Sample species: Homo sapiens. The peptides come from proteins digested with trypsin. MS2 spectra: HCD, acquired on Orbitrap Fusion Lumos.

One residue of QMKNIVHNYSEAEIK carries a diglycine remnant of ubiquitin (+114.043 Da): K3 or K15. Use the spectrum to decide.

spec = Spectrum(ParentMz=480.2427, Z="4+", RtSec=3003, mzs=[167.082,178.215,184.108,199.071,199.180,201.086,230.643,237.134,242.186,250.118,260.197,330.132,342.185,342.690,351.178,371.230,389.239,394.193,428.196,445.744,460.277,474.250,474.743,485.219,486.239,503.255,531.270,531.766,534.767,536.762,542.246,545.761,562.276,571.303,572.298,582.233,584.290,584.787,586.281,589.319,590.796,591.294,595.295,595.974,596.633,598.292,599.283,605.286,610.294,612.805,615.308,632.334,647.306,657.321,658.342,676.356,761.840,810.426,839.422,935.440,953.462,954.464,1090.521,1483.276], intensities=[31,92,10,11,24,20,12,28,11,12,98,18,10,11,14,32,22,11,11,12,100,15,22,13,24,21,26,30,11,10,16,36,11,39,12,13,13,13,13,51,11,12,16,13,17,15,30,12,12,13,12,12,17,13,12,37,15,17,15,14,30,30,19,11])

K3 fits y2 at 260.197, y4 at 460.277 and y5 at 589.319; the alternative, K15, fails to. The answer is K3, corresponding to QMK(gg)NIVHNYSEAEIK.

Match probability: 0.99
Annotated peaks: 260.197 = y2 | 389.239 = y3 | 460.277 = y4 | 230.643 = y4^2+ | 589.319 = y5 | 676.356 = y6 | 839.422 = y7 | 953.462 = y8 | 1090.521 = y9 | 545.761 = y9^2+ | 595.295 = y10^2+ | 591.294 = b14^3+ | 242.186 = y2-H2O | 371.230 = y3-H2O | 571.303 = y5-H2O | 572.298 = y5-NH3 | 658.342 = y6-H2O | 935.440 = y8-H2O | 536.762 = y9-H2O^2+ | 586.281 = y10-H2O^2+ | 485.219 = b3-NH3 | 810.426 = b6-H2O | 474.743 = b7-NH3^2+ | 531.270 = b8-H2O^2+ | 531.766 = b8-NH3^2+ | 612.805 = b9-H2O^2+ | 474.250 = a3 | 201.086 = int. EA | 237.134 = int. VH | 330.132 = int. EAE | 351.178 = int. VHN | 954.464 = y8 isotope